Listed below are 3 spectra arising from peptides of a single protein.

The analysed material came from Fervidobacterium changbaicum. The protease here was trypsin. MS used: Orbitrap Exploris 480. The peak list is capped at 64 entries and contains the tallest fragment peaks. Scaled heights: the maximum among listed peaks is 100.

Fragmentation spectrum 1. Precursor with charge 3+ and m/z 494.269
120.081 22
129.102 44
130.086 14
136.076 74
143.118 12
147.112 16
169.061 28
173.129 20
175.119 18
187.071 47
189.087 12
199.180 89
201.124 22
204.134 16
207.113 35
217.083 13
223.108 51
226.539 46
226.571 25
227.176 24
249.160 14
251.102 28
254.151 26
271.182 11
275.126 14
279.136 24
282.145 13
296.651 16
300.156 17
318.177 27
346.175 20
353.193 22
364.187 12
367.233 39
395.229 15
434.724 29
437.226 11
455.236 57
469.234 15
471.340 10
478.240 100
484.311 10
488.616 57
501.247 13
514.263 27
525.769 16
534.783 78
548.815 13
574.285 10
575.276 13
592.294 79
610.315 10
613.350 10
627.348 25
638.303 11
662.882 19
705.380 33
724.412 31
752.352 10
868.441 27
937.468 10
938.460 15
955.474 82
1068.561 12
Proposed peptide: EGLIISYIHHNGK
How sure: very strong, 99%
Explained peaks: y(1) (147.112), y(2) (204.134), y(3) (318.177), y(4) (455.236), y(5) (592.294), y(5)^2 (296.651), y(6) (705.380), y(6)^2 (353.193), y(7) (868.441), y(7)^2 (434.724), y(8) (955.474), y(8)^2 (478.240), y(9) (1068.561), y(9)^2 (534.783), b(2) (187.071), b(3) (300.156), b(6) (613.350), y(1)-18 (129.102), y(1)-17 (130.086), y(4)-18 (437.226), y(8)-18 (937.468), y(8)-18^2 (469.234), b(2)-18 (169.061), b(3)-18 (282.145), b(4)-18 (395.229), IS-28 internal (173.129), LI-28 internal (199.180), IS internal (201.124), SY-28 internal (223.108), LI internal (227.176), SY internal (251.102), HH internal (275.126), ISY-18 internal (346.175), ISY internal (364.187), SYIH internal (501.247), imm(Y) (136.076)

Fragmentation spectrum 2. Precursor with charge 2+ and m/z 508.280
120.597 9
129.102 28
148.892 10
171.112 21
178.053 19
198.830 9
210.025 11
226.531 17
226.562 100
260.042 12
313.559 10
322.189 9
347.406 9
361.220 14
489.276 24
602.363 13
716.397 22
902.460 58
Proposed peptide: IGENIQVSR
How sure: very strong, 99%
Explained peaks: y(3) (361.220), y(4) (489.276), y(5) (602.363), y(6) (716.397), y(8) (902.460), b(2) (171.112)

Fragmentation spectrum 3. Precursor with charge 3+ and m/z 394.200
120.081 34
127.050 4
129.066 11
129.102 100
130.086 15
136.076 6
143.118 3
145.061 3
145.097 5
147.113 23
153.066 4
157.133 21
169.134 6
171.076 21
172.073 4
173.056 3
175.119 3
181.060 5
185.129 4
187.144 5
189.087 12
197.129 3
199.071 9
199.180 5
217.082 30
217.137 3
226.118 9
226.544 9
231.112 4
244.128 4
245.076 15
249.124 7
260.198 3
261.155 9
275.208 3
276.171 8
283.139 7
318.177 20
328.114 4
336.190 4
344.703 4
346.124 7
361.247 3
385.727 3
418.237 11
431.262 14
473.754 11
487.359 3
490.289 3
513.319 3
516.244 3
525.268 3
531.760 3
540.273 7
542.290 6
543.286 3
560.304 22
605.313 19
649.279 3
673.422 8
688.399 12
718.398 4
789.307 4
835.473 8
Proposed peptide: TDEFKELGNK
How sure: very strong, 99%
Explained peaks: y(1) (147.113), y(2) (261.155), y(3) (318.177), y(4) (431.262), y(5) (560.304), y(6) (688.399), y(6)^2 (344.703), y(7) (835.473), y(7)^2 (418.237), y(9)^2 (540.273), b(2) (217.082), b(3) (346.124), y(1)-18 (129.102), y(1)-17 (130.086), y(2)-17 (244.128), y(5)-18 (542.290), y(6)-17^2 (336.190), y(8)-18^2 (473.754), y(9)-17^2 (531.760), b(2)-18 (199.071), b(3)-18 (328.114), a(2) (189.087), GN internal (172.073), DE internal (245.076), FK internal (276.171), imm(F) (120.081)

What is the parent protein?
Elongation factor Ts (tsf, A0AAE5XDG2).

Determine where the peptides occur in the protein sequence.
EGLIISYIHHNGK (58-70), TDEFKELGNK (87-96), IGENIQVSR (181-189).

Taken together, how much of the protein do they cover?
Coverage: 32 of 197 residues, 16%.